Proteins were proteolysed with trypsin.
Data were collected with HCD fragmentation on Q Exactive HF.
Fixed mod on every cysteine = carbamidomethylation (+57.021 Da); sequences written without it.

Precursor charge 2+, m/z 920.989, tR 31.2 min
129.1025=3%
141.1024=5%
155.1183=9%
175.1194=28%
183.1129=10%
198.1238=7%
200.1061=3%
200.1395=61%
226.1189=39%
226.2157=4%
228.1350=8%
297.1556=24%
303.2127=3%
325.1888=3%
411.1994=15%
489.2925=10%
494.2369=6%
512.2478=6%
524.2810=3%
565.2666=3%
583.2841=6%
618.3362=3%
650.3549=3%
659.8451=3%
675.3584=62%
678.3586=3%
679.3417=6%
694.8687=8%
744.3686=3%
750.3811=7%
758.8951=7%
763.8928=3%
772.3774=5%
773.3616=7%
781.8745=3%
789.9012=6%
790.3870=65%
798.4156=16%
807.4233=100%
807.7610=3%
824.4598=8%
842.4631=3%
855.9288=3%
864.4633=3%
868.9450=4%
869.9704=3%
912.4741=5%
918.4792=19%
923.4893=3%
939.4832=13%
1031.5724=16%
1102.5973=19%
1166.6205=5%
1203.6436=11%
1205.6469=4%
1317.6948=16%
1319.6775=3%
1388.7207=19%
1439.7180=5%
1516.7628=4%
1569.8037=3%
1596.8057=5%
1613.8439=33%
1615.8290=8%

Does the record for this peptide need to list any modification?
Yes, it has deamidation on N11.

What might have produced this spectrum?
NIPQANTALKN[Deamidated]GEWKR 99%

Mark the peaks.
y1 = 175.1194; PQ-CO internal = 198.1238; a2 = 200.1395; PQ internal = 226.1189; b2 = 228.1350; PQA internal = 297.1556; y2 = 303.2127; b3 = 325.1888; PQAN internal = 411.1994; y3 = 489.2925; PQANT internal = 512.2478; b5 = 524.2810; PQANTA internal = 583.2841; y4 = 618.3362; y11-H2O²⁺ = 650.3549; y5 = 675.3584; y12²⁺ = 694.8687; y13-NH3²⁺ = 750.3811; y13²⁺ = 758.8951; y6-H2O = 772.3774; y6-NH3 = 773.3616; y6 = 790.3870; y14-H2O²⁺ = 798.4156; y14²⁺ = 807.4233; precursor-NH3²⁺ = 912.4741; y7 = 918.4792; b9 = 923.4893; y8 = 1031.5724; y9 = 1102.5973; b11 = 1166.6205; y10 = 1203.6436; b12-H2O = 1205.6469; y11 = 1317.6948; y12 = 1388.7207; y13 = 1516.7628; y14-NH3 = 1596.8057; y14 = 1613.8439

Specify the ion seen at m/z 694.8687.
That peak, m/z 694.8687, is y12²⁺: the last 12 residues (ANTALKNGEWKR), charge 2+.

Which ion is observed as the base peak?
The peak at m/z 807.4233 comes from y14²⁺, that is, the last 14 residues (PQANTALKNGEWKR), charge 2+.

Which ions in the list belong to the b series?
b2, b3, b5, b9 and b11.